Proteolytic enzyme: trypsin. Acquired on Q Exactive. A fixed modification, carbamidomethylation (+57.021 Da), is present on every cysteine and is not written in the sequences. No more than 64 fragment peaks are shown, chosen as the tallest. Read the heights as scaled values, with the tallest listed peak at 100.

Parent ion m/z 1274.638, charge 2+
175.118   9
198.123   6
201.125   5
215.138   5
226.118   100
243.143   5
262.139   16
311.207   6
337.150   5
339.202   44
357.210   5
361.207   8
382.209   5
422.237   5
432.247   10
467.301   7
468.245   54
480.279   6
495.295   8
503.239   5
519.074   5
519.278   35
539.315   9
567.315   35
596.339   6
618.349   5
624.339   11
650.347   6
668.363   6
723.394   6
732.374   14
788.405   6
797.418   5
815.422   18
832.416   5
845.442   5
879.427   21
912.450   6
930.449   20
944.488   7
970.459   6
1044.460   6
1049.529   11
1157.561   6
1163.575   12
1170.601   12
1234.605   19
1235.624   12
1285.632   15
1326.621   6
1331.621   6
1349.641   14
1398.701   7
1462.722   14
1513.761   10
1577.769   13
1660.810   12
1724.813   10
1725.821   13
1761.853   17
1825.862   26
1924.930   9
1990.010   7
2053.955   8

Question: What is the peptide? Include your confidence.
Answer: GVPQIEVTFDIDANGIM[Oxidation]NVSAVDK (confidence 0.99)

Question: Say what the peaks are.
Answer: 262.139 y2; 361.207 y3; 432.247 y4; 519.278 y5; 618.349 y6; 879.427 y8; 1049.529 y10; 1163.575 y11; 1234.605 y12; 1349.641 y13; 1462.722 y14; 1577.769 y15; 1724.813 y16; 1825.862 y17; 1924.930 y18; 2053.955 y19; 382.209 b4; 495.295 b5; 624.339 b6; 723.394 b7; 815.422 y8-CH4SO; 1285.632 y13-CH4SO; 1331.621 y13-H2O; 1660.810 y16-CH4SO; 467.301 a5; 596.339 a6; 339.202 PQI internal; 468.245 PQIE internal; 567.315 PQIEV internal; 668.363 PQIEVT internal; 1725.821 y16 13C

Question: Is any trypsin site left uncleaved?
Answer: No missed sites.

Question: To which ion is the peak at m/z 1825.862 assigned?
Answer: m/z 1825.862 is y17: the last 17 residues (TFDIDANGIMNVSAVDK), charge 1+.